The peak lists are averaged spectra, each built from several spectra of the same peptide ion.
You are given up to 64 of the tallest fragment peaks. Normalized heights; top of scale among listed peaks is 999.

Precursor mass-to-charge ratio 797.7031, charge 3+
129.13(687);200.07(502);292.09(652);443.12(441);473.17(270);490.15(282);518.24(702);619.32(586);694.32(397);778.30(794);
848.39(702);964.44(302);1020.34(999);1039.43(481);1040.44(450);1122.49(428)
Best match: YGDESAATLYQATGDAASTTGNVK
Assignment confidence: highly likely
Alternatives: none close
Elemental formula: C100H155N27O41
Monoisotopic mass: 2390.0874 Da
Cleavages seen: 6 of 23
Assignments: 518.24 = y5; 619.32 = y6; 848.39 = y9; 1020.34 = y11; 964.44 = y20^2+; 694.32 = b7; 129.13 = y1-H2O; 473.17 = y10-H2O^2+

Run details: The sample comes from Zea mays. Fragmented by HCD. Expect fragment mass errors of up to 0.5 m/z.